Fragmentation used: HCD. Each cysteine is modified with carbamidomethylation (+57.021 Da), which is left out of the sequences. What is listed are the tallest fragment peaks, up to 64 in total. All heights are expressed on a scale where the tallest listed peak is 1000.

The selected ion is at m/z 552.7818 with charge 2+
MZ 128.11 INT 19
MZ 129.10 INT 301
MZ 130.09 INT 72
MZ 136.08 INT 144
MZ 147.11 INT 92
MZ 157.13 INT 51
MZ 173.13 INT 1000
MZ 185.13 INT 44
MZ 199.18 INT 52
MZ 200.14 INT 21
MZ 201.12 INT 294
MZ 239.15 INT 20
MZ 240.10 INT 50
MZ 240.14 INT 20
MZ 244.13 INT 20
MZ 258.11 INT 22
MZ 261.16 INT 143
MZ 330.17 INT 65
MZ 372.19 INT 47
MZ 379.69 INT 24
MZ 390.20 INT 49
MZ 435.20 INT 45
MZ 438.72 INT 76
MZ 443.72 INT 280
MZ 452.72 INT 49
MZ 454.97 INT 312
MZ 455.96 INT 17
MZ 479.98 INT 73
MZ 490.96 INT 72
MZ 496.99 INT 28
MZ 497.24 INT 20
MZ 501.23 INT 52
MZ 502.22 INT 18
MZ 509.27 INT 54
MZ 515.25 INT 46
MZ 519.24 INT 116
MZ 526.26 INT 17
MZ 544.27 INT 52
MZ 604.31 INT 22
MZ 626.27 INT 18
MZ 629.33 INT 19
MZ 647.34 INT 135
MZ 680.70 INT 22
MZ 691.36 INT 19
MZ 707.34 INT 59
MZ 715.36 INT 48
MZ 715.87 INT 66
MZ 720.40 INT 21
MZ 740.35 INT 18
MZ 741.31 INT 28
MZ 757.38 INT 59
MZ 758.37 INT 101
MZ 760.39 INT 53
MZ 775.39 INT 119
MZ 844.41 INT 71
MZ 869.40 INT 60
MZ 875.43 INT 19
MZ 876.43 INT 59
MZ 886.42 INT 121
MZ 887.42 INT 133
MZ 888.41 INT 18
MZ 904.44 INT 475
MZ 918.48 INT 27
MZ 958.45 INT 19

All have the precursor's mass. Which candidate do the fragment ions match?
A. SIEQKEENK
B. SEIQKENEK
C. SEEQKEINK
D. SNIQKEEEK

A, that is, SIEQKEENK.

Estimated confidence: 0.99
Marked peaks: 129.10 [y1-18]; 130.09 [y1-17]; 147.11 [y1]; 173.13 [a2]; 201.12 [b2]; 240.10 [int EQ-18]; 244.13 [y2-17]; 258.11 [int EQ]; 261.16 [y2]; 330.17 [b3]; 372.19 [y3-18]; 379.69 [y6-17^2+]; 390.20 [y3]; 443.72 [y7-18^2+]; 452.72 [y7^2+]; 501.23 [y4-18]; 509.27 [y8^2+]; 515.25 [int EQKE]; 519.24 [y4]; 544.27 [prec-17^2+]; 629.33 [y5-18]; 647.34 [y5]; 715.36 [b6]; 757.38 [y6-18]; 758.37 [y6-17]; 775.39 [y6]; 844.41 [b7]; 886.42 [y7-18]; 887.42 [y7-18 13C]; 904.44 [y7]; 958.45 [b8]